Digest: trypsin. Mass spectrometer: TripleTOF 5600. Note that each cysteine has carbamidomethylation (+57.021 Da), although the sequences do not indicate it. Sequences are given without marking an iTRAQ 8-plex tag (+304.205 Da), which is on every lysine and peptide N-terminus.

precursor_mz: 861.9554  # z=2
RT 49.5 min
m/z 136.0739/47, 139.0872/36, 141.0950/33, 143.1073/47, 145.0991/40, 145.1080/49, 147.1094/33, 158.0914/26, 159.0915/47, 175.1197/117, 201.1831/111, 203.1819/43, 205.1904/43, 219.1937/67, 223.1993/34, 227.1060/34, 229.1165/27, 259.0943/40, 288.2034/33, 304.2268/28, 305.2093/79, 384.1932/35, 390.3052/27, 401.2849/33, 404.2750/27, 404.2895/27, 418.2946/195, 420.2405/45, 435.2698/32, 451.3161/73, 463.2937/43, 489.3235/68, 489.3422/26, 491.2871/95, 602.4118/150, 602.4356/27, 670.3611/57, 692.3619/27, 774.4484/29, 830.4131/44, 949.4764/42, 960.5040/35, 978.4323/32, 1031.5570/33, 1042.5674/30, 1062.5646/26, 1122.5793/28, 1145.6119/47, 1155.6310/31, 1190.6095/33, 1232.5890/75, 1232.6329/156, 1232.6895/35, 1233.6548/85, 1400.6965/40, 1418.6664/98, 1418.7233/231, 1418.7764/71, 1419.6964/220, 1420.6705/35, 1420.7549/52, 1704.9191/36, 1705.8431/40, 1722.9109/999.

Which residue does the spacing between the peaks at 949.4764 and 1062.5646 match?
The spacing of 113.0882 matches leucine or isoleucine (L/I), whose residue mass is 113.0841.

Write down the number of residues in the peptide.
12 residues.

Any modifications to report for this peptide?
No reportable modification.

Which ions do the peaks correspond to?
175.1197: y1 +R | 288.2034: y2 +I | 401.2849: y3 +L | 774.4484: y6 +LME | 960.5040: y8 +GE | 1031.5570: y9 +A | 1145.6119: y10 +N | 1232.6329: y11 +S | 491.2871: b1 +W | 692.3619: b3 +SN | 949.4764: b6 +AGE | 1062.5646: b7 +L | 158.0914: y1-NH3 | 1418.6664: b10-NH3 | 463.2937: a1 | 1722.9109: precursor | 159.0915: immonium W

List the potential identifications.
WSNAGELMELIR
P(correct): 0.99